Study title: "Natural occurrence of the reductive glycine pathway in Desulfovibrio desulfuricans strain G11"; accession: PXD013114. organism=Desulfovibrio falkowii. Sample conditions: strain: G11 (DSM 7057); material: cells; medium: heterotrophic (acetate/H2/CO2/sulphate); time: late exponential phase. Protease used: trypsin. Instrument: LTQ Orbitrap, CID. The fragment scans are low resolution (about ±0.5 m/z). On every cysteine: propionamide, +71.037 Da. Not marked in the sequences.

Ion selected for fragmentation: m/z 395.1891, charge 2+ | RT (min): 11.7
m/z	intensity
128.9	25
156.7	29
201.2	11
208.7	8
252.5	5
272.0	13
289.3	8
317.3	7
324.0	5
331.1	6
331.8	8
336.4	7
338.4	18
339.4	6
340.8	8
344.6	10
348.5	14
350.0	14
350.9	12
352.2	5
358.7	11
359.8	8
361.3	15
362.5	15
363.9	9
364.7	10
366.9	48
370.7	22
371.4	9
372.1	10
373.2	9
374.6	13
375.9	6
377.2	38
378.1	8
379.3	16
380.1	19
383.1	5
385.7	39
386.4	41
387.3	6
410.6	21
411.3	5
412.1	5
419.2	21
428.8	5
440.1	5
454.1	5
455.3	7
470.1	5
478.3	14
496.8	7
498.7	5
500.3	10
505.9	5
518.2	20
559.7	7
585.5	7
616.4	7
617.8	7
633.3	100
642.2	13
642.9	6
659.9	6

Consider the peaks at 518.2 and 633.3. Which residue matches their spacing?
A residue mass of 115.0, that of aspartate (D), matches the observed gap of 115.1.

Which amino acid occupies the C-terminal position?
Arginine, i.e. R.

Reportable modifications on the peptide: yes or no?
No modifications to list.

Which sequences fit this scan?
- GVDVEDR [0.95]

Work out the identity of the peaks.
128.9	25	a2
156.7	29	unassigned
201.2	11	unassigned
208.7	8	unassigned
252.5	5	unassigned
272.0	13	b3
289.3	8	unassigned
317.3	7	unassigned
324.0	5	unassigned
331.1	6	unassigned
331.8	8	unassigned
336.4	7	unassigned
338.4	18	unassigned
339.4	6	unassigned
340.8	8	unassigned
344.6	10	unassigned
348.5	14	unassigned
350.0	14	unassigned
350.9	12	unassigned
352.2	5	unassigned
358.7	11	unassigned
359.8	8	unassigned
361.3	15	unassigned
362.5	15	unassigned
363.9	9	unassigned
364.7	10	unassigned
366.9	48	y6^2
370.7	22	unassigned
371.4	9	unassigned
372.1	10	unassigned
373.2	9	unassigned
374.6	13	unassigned
375.9	6	unassigned
377.2	38	unassigned
378.1	8	unassigned
379.3	16	unassigned
380.1	19	unassigned
383.1	5	unassigned
385.7	39	unassigned
386.4	41	parent-H2O^2
387.3	6	unassigned
410.6	21	unassigned
411.3	5	unassigned
412.1	5	unassigned
419.2	21	y3
428.8	5	unassigned
440.1	5	unassigned
454.1	5	unassigned
455.3	7	unassigned
470.1	5	unassigned
478.3	14	unassigned
496.8	7	unassigned
498.7	5	unassigned
500.3	10	unassigned
505.9	5	unassigned
518.2	20	y4
559.7	7	unassigned
585.5	7	unassigned
616.4	7	unassigned
617.8	7	unassigned
633.3	100	y5
642.2	13	unassigned
642.9	6	unassigned
659.9	6	unassigned

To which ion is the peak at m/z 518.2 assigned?
m/z 518.2 corresponds to y4, i.e. the last 4 residues (VEDR), charge 1+.

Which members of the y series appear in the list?
y3, y4, y5 and y6.